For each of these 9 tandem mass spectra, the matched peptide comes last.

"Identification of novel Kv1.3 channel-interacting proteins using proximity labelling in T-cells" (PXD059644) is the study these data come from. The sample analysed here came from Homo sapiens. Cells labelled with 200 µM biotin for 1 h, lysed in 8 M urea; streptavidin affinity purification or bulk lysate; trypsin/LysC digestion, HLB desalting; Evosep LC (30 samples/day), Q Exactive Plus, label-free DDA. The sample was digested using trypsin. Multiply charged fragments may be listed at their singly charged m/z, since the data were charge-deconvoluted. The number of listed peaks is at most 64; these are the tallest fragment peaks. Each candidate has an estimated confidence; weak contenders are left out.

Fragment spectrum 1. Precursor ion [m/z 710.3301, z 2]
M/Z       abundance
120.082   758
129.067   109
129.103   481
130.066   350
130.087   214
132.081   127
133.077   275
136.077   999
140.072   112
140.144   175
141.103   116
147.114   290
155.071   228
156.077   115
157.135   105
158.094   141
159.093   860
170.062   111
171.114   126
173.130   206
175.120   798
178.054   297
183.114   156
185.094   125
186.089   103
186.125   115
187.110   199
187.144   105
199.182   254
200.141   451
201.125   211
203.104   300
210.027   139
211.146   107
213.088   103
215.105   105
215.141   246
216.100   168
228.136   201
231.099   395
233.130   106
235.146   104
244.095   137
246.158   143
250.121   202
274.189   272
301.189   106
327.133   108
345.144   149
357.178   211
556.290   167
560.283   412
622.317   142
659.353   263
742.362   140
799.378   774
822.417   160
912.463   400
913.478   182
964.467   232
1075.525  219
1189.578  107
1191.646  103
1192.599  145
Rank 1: TENYLGGEYFAR
Confidence in the match: 99%
Theoretical neutral mass: 1418.6466 Da | Precursor error: -0.7 ppm | Source protein: AMP deaminase 3 (AMPD3, Q01432)
Explained peaks:
ion	m/z
immonium F	120.082
immonium Y	136.077
y1-NH3	158.094
y1	175.120
a2	203.104
b2-H2O	213.088
internal LGG	228.136
b2	231.099
internal GGE	244.095
y2	246.158
b3-H2O	327.133
b3	345.144
internal LGGE	357.178
y4	556.290
y6	742.362
y7	799.378
y8	912.463
y9	1075.525
y10	1189.578

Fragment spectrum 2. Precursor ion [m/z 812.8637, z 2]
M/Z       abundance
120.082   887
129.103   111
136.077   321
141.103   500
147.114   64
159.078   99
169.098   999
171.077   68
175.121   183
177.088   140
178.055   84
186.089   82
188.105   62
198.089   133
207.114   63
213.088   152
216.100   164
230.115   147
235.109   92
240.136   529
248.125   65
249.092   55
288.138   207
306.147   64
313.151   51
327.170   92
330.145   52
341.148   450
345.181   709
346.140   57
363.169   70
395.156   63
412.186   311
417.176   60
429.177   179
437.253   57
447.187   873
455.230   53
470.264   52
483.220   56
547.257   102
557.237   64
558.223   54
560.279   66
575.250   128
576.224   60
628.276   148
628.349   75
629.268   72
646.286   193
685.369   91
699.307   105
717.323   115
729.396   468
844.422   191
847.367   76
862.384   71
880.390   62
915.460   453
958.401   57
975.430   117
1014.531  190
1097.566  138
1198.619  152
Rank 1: ASFPDQAYANSQPAAS
Confidence in the match: 99%
Theoretical neutral mass: 1623.7165 Da | Precursor error: -2.3 ppm | Source protein: Signaling threshold-regulating transmembrane adapter 1 (SIT1, Q9Y3P8)
Explained peaks:
ion	m/z
immonium F	120.082
immonium Y	136.077
b2	159.078
y2	177.088
y3-H2O	230.115
internal PAA	240.136
y3	248.125
b3-H2O	288.138
b3	306.147
internal SQP	313.151
y4-H2O	327.170
internal NSQ	330.145
internal PDQ	341.148
y4	345.181
internal QAY	363.169
internal PDQA	412.186
internal SFPD	447.187
y5-H2O	455.230
internal PDQAY	575.250
b6-H2O	628.276
b6	646.286
b7-H2O	699.307
b7	717.323
b8-H2O	862.384
b8	880.390

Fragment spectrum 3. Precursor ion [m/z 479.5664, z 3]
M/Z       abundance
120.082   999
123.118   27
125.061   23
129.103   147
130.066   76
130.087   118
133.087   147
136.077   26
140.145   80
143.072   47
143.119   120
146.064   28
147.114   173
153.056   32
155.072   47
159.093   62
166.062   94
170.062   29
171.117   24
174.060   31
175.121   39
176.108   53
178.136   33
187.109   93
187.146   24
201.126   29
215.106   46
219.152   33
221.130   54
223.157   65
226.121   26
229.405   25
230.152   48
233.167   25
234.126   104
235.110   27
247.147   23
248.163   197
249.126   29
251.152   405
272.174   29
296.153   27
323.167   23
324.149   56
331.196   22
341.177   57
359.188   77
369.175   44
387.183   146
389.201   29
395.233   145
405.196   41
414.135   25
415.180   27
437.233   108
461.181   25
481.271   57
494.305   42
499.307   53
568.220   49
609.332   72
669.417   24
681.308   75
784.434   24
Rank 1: LHWEDFDVFTK
Confidence in the match: 99%
Theoretical neutral mass: 1435.6772 Da | Precursor error: +0.1 ppm | Source protein: Synaptojanin-2 (SYNJ2, O15056)
Explained peaks:
ion	m/z
immonium F	120.082
y1-H2O	129.103
y1-NH3	130.087
y1	147.114
immonium W	159.093
internal DV-CO	187.109
internal DV	215.106
internal VF-CO	219.152
internal FT-CO	221.130
a2	223.157
y2-H2O	230.152
internal VF	247.147
y2	248.163
internal FT	249.126
b2	251.152
internal HW-CO	296.153
internal HW	324.149
y3	395.233
b3	437.233
y4	494.305
internal HWED	568.220
y5	609.332
b5	681.308

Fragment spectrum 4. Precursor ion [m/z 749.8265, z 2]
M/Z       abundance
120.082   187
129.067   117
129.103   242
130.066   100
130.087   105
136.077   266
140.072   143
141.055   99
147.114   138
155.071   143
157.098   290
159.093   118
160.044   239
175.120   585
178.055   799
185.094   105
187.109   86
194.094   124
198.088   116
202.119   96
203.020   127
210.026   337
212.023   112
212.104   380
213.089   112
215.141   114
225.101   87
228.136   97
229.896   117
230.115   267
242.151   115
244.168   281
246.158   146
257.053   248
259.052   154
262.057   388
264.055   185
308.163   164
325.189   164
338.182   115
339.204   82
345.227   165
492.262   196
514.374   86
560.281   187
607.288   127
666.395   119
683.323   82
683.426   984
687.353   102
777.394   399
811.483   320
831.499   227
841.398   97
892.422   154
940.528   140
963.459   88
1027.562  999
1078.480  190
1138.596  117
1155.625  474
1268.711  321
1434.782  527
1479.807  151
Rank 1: VGAEDADGIDM(ox)AYR
Confidence in the match: 90%
Theoretical neutral mass: 1497.6406 Da | Precursor error: -1.4 ppm | Source protein: Alanine--tRNA ligase, cytoplasmic (AARS1, P49588)
Explained peaks:
ion	m/z
a2	129.103
immonium Y	136.077
b2	157.098
y1	175.120
b3	228.136
y2	338.182
y4-CH4SO	492.262
y5-CH4SO	607.288
y7-CH4SO	777.394
y7	841.398
y8-CH4SO	892.422
y9-CH4SO	963.459
y10-CH4SO	1078.480

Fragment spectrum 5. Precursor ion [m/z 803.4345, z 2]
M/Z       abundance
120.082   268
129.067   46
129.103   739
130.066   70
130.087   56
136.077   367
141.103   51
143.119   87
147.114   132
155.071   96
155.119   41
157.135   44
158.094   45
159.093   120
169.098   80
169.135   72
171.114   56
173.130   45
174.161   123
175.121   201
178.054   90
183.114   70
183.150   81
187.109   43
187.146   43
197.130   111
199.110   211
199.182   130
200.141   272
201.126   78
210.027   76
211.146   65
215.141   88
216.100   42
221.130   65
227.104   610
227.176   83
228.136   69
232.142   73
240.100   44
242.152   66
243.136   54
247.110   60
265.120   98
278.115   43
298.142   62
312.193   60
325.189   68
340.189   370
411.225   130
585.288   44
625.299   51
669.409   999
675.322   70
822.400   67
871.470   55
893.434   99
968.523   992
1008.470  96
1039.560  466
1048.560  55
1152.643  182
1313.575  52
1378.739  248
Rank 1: NLPEIAPSDPVQIGR
Confidence in the match: 99%
Theoretical neutral mass: 1604.8522 Da | Precursor error: +1.4 ppm | Source protein: Autophagy-related protein 2 homolog B (ATG2B, Q96BY7)
Explained peaks:
ion	m/z
y1-NH3	158.094
y1	175.121
a2	200.141
b2	228.136
y2	232.142
b3	325.189
internal LPE	340.189
internal PEIA	411.225
y6	669.409
y8	871.470
y9	968.523
y10	1039.560
y11	1152.643
y13	1378.739

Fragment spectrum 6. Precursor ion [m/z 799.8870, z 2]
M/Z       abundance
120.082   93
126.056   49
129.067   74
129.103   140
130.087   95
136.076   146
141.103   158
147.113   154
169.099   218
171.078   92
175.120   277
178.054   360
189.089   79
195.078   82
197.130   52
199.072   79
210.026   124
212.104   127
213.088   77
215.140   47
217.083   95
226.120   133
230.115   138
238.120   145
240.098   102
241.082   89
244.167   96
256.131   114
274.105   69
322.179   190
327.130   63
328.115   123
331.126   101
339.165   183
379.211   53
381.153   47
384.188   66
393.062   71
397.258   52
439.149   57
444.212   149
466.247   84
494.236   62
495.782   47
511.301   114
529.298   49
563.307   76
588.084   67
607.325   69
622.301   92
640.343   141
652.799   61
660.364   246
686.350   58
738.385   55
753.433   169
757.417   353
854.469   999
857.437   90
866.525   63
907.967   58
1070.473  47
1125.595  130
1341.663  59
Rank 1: QESEGSDLLENHIK
Confidence in the match: 99%
Theoretical neutral mass: 1597.7584 Da | Precursor error: +0.7 ppm | Source protein: Intermembrane lipid transfer protein VPS13C (VPS13C, Q709C8)
Explained peaks:
ion	m/z
y1-H2O	129.103
y1-NH3	130.087
y1	147.113
a2	230.115
b2-H2O	240.098
b2-NH3	241.082
internal SEG	274.105
b3-H2O	327.130
b3-NH3	328.115
internal ENH	381.153
y3	397.258
internal LENH	494.236
y4	511.301
y10^2+	563.307
y5	640.343
y6	753.433
y7	866.525
b10-H2O	1070.473
y10	1125.595
y12	1341.663

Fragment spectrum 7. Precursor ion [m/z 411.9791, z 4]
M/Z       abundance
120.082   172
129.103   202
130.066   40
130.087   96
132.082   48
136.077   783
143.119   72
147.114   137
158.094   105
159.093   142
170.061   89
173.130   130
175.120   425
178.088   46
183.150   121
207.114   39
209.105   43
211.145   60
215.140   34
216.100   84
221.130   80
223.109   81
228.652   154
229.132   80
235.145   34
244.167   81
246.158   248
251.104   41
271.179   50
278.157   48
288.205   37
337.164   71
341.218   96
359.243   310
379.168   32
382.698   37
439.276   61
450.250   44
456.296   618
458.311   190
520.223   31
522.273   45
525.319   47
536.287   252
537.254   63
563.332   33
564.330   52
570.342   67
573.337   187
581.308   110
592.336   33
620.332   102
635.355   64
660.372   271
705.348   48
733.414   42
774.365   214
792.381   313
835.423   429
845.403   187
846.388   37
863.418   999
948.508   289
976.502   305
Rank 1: NEHRPASALVNPLAR
Confidence in the match: 99%
Theoretical neutral mass: 1643.8856 Da | Precursor error: +1.0 ppm | Source protein: Protein transport protein Sec16A (SEC16A, O15027)
Explained peaks:
ion	m/z
y1-NH3	158.094
y1	175.120
internal PL-CO	183.150
internal PL	211.145
a2	216.100
y4^2+	228.652
y2-NH3	229.132
y2	246.158
y3	359.243
y4	456.296
b4	537.254
y5	570.342
b6	705.348
b7-H2O	774.365
b7	792.381
a8	835.423
b8-H2O	845.403
b8-NH3	846.388
b8	863.418
a9	948.508
b9	976.502

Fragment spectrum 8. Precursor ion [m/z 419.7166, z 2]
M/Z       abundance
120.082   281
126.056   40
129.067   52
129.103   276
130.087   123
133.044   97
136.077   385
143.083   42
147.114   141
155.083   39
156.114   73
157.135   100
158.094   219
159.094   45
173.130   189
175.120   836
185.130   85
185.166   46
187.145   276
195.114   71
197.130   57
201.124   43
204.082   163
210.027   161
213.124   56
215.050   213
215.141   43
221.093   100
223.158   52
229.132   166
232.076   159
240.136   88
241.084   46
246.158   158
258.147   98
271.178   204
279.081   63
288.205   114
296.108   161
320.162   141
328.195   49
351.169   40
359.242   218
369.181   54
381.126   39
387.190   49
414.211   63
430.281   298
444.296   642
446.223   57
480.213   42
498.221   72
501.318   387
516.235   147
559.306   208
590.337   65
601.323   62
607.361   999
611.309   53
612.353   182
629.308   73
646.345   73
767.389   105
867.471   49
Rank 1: AC(cam)YGVLR
Confidence in the match: 90%
Theoretical neutral mass: 837.4167 Da | Precursor error: +2.3 ppm | Source protein: Small ribosomal subunit protein uS3 (RPS3, P23396)
Explained peaks:
ion	m/z
immonium C(cam)	133.044
immonium Y	136.077
y1-NH3	158.094
y1	175.120
a2	204.082
b2	232.076
y2-NH3	271.178
y2	288.205
internal YGV	320.162
internal C(cam)YG	381.126
y4	444.296
y5-NH3	590.337
y5	607.361
y6	767.389

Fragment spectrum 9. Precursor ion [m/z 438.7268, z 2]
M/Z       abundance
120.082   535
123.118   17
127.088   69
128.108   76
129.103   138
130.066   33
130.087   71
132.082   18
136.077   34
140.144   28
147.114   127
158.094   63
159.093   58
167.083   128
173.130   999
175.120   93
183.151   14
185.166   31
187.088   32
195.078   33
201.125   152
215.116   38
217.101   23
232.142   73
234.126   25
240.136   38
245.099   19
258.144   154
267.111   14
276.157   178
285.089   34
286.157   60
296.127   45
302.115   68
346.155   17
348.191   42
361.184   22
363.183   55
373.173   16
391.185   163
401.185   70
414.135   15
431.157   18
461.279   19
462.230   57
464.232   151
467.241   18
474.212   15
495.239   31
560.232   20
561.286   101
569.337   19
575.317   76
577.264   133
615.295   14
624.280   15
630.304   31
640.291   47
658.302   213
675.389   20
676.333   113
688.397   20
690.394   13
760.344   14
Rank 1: SIVWDEK
Confidence in the match: 85%
Theoretical neutral mass: 875.4389 Da | Precursor error: +0.2 ppm | Source protein: Protein transport protein Sec16A (SEC16A, O15027)
Explained peaks:
ion	m/z
y1-H2O	129.103
y1-NH3	130.087
y1	147.114
immonium W	159.093
a2	173.130
b2	201.125
y2-H2O	258.144
y2	276.157
internal VW	286.157
internal WD	302.115
y3-H2O	373.173
y3	391.185
internal VWD	401.185
internal WDE	431.157
y4	577.264
y5	676.333